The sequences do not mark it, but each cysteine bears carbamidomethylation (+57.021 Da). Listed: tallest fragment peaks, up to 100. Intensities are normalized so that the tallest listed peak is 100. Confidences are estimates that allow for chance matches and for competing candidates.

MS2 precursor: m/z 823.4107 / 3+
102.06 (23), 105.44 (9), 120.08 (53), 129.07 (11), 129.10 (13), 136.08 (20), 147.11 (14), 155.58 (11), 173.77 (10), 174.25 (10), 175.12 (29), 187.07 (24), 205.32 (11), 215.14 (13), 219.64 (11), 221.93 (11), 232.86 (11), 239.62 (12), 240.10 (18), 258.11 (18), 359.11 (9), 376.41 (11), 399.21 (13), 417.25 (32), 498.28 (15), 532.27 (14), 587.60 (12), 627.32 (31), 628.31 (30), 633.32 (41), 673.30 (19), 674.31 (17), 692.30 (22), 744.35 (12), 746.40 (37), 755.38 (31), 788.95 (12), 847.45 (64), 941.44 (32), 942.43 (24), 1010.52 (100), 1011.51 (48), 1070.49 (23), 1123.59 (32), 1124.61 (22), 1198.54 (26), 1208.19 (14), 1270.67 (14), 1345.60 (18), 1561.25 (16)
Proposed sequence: RNQVEQGEEQFLYTLTDLER (almost certain)
Modified residues: none
Theoretical neutral mass: 2467.1979 Da
Error: +5.0 ppm
Explained intensity: 66%
Backbone bonds with an ion: 15 of 19
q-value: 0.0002
Neutral mass: 2467.210 Da
Order not fixed by the main ion series: R1-Q3, G7-E8, L18-E19
Peaks accounted for:
ion	m/z
y8	1010.52
y7	847.45
Imm-F	120.08
y5	633.32
y6	746.40
y9	1123.59
y3	417.25
b8	941.44
b5	627.32
b6	755.38
y1	175.12
b10	1198.54
int GE	187.07
Imm-E	102.06
b9	1070.49
Imm-Y	136.08
b11 2+	673.30
int EQ	258.11
b11	1345.60
int EQ-H2O	240.10
b4	498.28
y10	1270.67
y4	532.27
b3	399.21
int TL	215.14

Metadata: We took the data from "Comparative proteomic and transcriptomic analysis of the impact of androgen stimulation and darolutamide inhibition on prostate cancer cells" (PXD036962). The sample was prepared from Homo sapiens. Sample details: strain: VCaP; material: prostate cancer cell line. Enzymatic digestion was performed using trypsin. Fragment spectra were generated by HCD and measured on Q Exactive Plus.